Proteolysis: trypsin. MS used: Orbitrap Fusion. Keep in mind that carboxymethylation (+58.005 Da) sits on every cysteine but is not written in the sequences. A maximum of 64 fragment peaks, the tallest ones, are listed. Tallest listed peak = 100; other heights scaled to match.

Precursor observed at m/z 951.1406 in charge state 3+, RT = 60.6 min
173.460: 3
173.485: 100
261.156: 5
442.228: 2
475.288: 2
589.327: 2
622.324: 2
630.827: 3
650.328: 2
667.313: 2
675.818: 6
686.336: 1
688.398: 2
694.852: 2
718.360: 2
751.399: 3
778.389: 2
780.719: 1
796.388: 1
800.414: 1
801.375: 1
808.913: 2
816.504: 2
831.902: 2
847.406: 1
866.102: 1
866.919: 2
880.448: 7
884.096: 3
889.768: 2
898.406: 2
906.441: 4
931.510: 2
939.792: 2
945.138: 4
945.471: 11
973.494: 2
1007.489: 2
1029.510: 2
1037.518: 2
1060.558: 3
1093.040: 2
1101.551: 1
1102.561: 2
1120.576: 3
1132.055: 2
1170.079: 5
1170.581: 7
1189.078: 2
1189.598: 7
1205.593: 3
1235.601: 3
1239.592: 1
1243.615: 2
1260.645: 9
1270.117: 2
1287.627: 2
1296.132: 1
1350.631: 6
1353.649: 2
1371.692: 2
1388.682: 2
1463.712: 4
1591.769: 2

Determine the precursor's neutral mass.
Using (m/z − 1.00728) × 3, the mass is 2850.400 Da.

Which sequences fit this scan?
ALQEAHQQTLDDLQAEEDKVNTLNK (prob. 0.99)

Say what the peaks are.
- y2+, 261.156
- y4+, 475.288
- y5+, 589.327
- y6+, 688.398
- y7+, 816.504
- y8+, 931.510
- y9+, 1060.558
- y10+, 1189.598
- y11+, 1260.645
- y11++, 630.827
- y12+, 1388.682
- y12++, 694.852
- y13++, 751.399
- y14++, 808.913
- y17++, 973.494
- y18++, 1037.518
- y19++, 1101.551
- y20++, 1170.079
- y21++, 1205.593
- y22++, 1270.117
- y23+++, 889.768
- b4+, 442.228
- b6+, 650.328
- b7+, 778.389
- b8+, 906.441
- b9+, 1007.489
- b10+, 1120.576
- b11+, 1235.601
- b12+, 1350.631
- b12++, 675.818
- b13+, 1463.712
- b14+, 1591.769
- b14++, 796.388
- b15++, 831.902
- b20++, 1132.055
- b21++, 1189.078
- b22++, 1239.592
- b23++, 1296.132
- y11-NH3+, 1243.615
- y12-NH3+, 1371.692
- y12-NH3++, 686.336
- y19-NH3++, 1093.040
- b10-H2O+, 1102.561
- b12-NH3++, 667.313
- b23-NH3++, 1287.627
- parent-H2O+++, 945.138
- parent-NH3+++, 945.471
- y20++ isotope, 1170.581